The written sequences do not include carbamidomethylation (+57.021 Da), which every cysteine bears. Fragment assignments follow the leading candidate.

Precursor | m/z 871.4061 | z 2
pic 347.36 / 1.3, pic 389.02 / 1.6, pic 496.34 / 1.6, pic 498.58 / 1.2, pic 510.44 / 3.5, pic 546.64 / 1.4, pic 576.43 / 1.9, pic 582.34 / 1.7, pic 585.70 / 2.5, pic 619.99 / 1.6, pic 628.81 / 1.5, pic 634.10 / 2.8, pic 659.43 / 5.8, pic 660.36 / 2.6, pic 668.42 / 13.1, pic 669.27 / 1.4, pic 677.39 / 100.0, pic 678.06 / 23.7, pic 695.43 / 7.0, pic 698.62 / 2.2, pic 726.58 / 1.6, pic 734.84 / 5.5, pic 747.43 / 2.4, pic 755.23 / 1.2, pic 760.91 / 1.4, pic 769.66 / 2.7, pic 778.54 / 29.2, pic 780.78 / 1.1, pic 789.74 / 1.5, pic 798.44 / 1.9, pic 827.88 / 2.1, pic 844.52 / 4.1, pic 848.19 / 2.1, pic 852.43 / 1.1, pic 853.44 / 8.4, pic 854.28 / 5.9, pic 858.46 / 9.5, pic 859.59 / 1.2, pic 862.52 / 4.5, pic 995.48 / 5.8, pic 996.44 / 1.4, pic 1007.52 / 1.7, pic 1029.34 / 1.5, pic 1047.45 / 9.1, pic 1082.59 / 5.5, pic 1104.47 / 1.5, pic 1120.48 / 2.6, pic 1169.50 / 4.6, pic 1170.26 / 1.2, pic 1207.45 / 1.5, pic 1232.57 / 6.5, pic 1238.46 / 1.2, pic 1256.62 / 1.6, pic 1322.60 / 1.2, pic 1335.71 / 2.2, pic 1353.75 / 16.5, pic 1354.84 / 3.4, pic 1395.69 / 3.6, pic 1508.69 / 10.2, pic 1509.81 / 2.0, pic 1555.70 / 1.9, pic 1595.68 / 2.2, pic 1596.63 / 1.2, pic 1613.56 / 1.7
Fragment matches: y4 at 510.44; y6 +GQ at 695.43; y7 +Y at 858.46; y8 +H at 995.48; y9 +S at 1082.59; y10 +S at 1169.50; y12 +PS at 1353.75; y12++ at 677.39; y13++ +D at 734.84; y14++ +S at 778.54; y15++ +V at 827.88; b7 at 660.36; b8 +S at 747.43; b10 +HY at 1047.45; b11 +G at 1104.47; b12 +Q at 1232.57; b13 +Y at 1395.69; b14 +L at 1508.69; b15 +S at 1595.68; y12-H2O at 1335.71; y12-H2O++ at 668.42; p-H2O++ at 862.52; y7 13C at 859.59; y8 13C at 996.44; y12 13C at 1354.84; b14 13C at 1509.81; b15 13C at 1596.63
Top hit: SVSDPSSSHYGQYLSK
Conf.: very high
Other candidates: none
PTMs: none | Elemental formula: C75H112N20O28 | Precursor mass error: +1.2 ppm | Backbone bonds with an ion: 14 of 15 | Order not fixed by the main ion series: P5-S6

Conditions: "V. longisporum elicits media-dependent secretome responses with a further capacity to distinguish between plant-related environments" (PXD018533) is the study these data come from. The sample material stems from Verticillium longisporum. Experimental condition: strain: Vl43; material: culture supernatant (exoproteome); medium: simulated xylem medium; time: 4 days in test medium after 4 days pre-culture. Digestion enzyme: trypsin. How were the spectra acquired? On LTQ Orbitrap Velos, using CID. MS2 resolution: low (0.5 m/z tolerance).